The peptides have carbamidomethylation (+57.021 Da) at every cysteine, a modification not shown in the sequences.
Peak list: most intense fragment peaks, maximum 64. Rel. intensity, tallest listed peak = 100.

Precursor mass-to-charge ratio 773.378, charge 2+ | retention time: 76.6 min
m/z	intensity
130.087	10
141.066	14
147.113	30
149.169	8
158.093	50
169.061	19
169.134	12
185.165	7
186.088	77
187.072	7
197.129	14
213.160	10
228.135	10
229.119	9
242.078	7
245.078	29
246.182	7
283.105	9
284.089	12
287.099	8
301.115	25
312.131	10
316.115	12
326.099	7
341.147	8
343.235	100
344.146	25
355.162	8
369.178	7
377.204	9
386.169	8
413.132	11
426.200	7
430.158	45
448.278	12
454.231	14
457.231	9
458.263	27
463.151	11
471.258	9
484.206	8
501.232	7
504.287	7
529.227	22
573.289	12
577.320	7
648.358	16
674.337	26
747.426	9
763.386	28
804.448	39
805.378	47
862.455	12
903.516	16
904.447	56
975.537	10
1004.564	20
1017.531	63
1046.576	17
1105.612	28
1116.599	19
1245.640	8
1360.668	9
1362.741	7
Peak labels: 147.113 -> y1, 246.182 -> y2, 343.235 -> y3, 458.263 -> y4, 573.289 -> y5, 674.337 -> y6, 805.378 -> y7, 904.447 -> y8, 1017.531 -> y9, 1116.599 -> y10, 1245.640 -> y11, 1360.668 -> y12, 186.088 -> b2, 301.115 -> b3, 430.158 -> b4, 529.227 -> b5, 130.087 -> y1-NH3, 169.061 -> b2-NH3, 283.105 -> b3-H2O, 284.089 -> b3-NH3, 413.132 -> b4-NH3, 158.093 -> a2, 501.232 -> a5, 169.134 -> int(PV-CO), 185.165 -> int(VI-CO), 187.072 -> int(AD), 197.129 -> int(PV), 213.160 -> int(VI), 229.119 -> int(EV), 245.078 -> int(DE), 316.115 -> int(ADE), 344.146 -> int(DEV), 457.231 -> int(DEVI), 463.151 -> int(MTDD)
Possible peptides:
* NADEVIVMTDDPVK [firm, 99%]
Formula: C65H108N16O25S
Theoretical neutral mass: 1544.7392 Da
Matched intensity: 69%
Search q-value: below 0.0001
Species: Fusobacterium nucleatum
Order taken from the database: N1-A2

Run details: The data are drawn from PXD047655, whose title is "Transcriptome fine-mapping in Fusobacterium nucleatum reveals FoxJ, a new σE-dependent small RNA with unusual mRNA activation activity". The sample under study is from Fusobacterium nucleatum subsp. nucleatum ATCC 23726. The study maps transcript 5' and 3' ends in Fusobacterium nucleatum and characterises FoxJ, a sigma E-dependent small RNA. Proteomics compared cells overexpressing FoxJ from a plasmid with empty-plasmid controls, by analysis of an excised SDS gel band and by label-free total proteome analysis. Experimental condition: strain: ATCC 23726; material: cells; genome: NZ_CP028109.1. Proteolysis was carried out with trypsin. Note that the data were acquired on Orbitrap Fusion with HCD fragmentation.